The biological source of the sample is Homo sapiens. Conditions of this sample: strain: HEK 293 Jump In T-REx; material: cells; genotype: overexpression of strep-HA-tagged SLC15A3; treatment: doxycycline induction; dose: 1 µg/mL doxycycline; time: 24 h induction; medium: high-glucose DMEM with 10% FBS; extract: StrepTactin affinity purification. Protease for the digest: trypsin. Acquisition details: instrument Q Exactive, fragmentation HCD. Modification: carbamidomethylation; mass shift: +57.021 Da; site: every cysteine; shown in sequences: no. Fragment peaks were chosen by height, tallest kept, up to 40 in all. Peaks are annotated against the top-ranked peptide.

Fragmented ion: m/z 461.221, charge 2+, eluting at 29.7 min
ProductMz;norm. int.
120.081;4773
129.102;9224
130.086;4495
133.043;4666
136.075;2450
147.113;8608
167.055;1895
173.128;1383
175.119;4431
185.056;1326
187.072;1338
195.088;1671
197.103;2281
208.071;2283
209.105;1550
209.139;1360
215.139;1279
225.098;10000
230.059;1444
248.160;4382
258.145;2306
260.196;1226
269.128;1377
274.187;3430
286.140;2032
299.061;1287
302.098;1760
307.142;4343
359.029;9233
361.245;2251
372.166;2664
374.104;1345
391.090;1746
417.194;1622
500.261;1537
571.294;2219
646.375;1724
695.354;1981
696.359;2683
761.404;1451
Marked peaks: y1-H2O at 129.102, y1-NH3 at 130.086, a1 at 133.043, y1 at 147.113, y2 at 248.160, int DAV at 286.140, int DDA at 302.098, y3 at 361.245, b3 at 391.090, y6 at 646.375, y7 at 761.404
Ranked matches:
  CDDAVITK - 99%
Elemental formula: C37H64N10O15S; Protein's organism: Homo sapiens; Measured neutral mass: 920.427 Da; Order not shown by the fragments: A4-V5